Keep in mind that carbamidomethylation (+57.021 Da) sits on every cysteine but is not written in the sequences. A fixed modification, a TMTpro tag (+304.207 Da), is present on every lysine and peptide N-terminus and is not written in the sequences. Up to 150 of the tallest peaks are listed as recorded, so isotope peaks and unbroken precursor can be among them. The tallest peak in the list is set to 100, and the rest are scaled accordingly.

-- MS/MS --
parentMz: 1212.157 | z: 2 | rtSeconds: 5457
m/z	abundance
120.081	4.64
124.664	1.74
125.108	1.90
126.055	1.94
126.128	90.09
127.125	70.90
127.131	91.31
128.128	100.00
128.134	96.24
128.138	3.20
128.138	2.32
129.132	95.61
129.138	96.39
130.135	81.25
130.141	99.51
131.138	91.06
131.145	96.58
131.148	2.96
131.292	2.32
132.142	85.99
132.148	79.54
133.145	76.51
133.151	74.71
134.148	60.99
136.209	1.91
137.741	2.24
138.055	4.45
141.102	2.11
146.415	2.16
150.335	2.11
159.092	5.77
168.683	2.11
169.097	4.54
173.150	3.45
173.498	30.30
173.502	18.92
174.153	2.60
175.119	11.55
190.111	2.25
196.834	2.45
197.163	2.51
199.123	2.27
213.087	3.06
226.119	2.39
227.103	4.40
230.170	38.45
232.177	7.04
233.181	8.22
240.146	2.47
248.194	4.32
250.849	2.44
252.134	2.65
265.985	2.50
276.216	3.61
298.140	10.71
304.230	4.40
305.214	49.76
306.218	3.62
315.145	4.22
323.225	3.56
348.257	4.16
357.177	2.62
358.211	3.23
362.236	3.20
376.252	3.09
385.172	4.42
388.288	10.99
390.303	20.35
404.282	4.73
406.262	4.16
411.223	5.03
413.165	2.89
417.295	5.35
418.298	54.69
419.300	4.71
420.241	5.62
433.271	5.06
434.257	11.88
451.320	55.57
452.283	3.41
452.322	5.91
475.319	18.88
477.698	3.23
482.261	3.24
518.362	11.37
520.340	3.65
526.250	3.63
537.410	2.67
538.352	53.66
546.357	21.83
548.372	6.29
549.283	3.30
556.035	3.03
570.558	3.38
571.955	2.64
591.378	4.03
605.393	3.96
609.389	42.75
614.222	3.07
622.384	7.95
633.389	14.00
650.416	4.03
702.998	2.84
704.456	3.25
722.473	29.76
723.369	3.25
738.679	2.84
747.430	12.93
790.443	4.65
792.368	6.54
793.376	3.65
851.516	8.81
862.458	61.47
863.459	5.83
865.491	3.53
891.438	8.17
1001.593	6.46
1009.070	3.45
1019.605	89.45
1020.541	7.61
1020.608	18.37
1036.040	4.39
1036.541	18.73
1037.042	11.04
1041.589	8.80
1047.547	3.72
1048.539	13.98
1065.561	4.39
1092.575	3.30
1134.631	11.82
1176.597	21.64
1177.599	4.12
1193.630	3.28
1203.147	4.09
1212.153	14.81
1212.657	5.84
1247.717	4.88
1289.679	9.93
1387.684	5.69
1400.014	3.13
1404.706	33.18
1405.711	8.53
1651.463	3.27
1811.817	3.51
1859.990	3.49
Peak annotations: 451.320 -> y1; 538.352 -> y2; 609.389 -> y3; 722.473 -> y4; 851.516 -> y5; 1019.605 -> y7; 1134.631 -> y8; 1247.717 -> y9; 418.298 -> b1; 475.319 -> b2; 546.357 -> b3; 633.389 -> b4; 747.430 -> b5; 862.458 -> b6; 1048.539 -> b7; 1176.597 -> b8; 1289.679 -> b9; 1404.706 -> b10; 520.340 -> y2-H2O; 591.378 -> y3-H2O; 704.456 -> y4-H2O; 1001.593 -> y7-H2O; 1387.684 -> b10-NH3; 390.303 -> a1; 518.362 -> a3; 605.393 -> a4; 1020.541 -> a7; 1203.147 -> parent-H2O++; 1212.153 -> parent++; 141.102 -> int PA-CO; 169.097 -> int PA; 213.087 -> int DP; 298.140 -> int PAE; 315.145 -> int WQ; 357.177 -> int QLD; 411.223 -> int PAEL; 413.165 -> int DPAE; 482.261 -> int PAELA; 159.092 -> imm. W; 305.214 -> whole tag; 126.128 -> reporter; 127.125 -> reporter; 127.131 -> reporter; 128.128 -> reporter; 128.134 -> reporter; 128.138 -> reporter; 128.138 -> reporter; 129.132 -> reporter; 129.138 -> reporter; 130.135 -> reporter; 130.141 -> reporter; 131.138 -> reporter; 131.145 -> reporter; 131.148 -> reporter; 132.142 -> reporter; 132.148 -> reporter; 133.145 -> reporter; 133.151 -> reporter; 134.148 -> reporter; 306.218 -> whole tag isotope; 419.300 -> b1 isotope; 452.322 -> y1 isotope; 863.459 -> b6 isotope; 1020.608 -> y7 isotope; 1177.599 -> b8 isotope; 1212.657 -> parent++ isotope; 1405.711 -> b10 isotope
Rank 1: LGASNDWQLDPAELASK
Probability correct: 99%
Theoretical neutral mass: 2422.2989 Da
Matched intensity: 84%
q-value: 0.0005
Measured neutral mass: 2422.299 Da
Order not fixed by the main ion series: P11-A12

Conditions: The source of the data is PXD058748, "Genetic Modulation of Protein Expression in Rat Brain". Biological source: Rattus norvegicus. Conditions of this sample: material: whole brain. Proteins were digested with trypsin. The spectra come from Orbitrap Fusion, and fragmentation was by HCD.